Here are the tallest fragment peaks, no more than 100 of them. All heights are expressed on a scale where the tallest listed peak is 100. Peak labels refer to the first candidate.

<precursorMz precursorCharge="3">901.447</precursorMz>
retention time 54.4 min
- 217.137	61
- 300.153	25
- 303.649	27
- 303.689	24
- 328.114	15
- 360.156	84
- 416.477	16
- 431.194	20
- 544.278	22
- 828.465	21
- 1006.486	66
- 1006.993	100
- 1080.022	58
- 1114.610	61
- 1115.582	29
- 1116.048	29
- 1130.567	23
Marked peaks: a2 217.137, internal-DLA 300.153, internal-PDD 328.114, b3 360.156, b5 544.278, y7 828.465, y18 2+ 1006.486, y18 2+ isotope 1006.993, y19 2+ 1080.022, y10 1130.567
Best match: MLDLAFPDDIAEQLGMNPSKNQVR
Conf.: 60%
Lower-ranked matches: something else 40%
Precursor neutral mass: 2701.319 Da

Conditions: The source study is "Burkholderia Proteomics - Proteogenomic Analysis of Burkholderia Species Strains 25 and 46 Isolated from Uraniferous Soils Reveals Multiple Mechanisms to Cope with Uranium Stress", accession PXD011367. The biological material was derived from Burkholderia sp. H5.7(2011). Recorded for this sample: strain: SRS-46; genome: SAMN08567954; material: cells; treatment: untreated (no uranium); dose: 0 µM uranium; time: 1 day; medium: 4 M medium with 0.04% yeast extract. Protein digestion was performed with trypsin. Recorded on Q Exactive.